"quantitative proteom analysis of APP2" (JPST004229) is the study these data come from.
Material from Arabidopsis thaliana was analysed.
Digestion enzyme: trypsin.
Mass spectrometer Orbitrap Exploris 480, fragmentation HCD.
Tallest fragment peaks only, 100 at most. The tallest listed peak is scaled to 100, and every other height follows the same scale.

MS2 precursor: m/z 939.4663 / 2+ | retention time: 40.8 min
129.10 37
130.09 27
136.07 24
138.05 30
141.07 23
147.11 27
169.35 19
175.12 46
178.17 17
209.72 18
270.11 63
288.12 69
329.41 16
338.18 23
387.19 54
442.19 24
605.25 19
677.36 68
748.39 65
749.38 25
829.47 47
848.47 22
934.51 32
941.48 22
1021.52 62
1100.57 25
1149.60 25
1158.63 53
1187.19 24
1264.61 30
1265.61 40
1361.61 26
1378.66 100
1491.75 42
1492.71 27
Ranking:
* GTEVINDQSSVAPEIYR (0.99)
Formula: C80H128N22O30; Theoretical neutral mass: 1876.9167 Da; Error: +0.7 ppm; Matched intensity: 66%; Cleavages seen: 11 of 16; Measured neutral mass: 1876.918 Da; Stretches of unproven order: G1-E3, S10-V11, P13-I15
What each peak is: 136.07: Y immonium; 141.07: b2-H2O; 175.12: y1; 270.11: b3-H2O; 288.12: b3; 338.18: y2; 387.19: b4; 677.36: y5; 748.39: y6; 829.47: y7-H2O; 934.51: y8; 1021.52: y9; 1149.60: y10; 1264.61: y11; 1265.61: y11 isotope; 1361.61: y12-NH3; 1378.66: y12; 1491.75: y13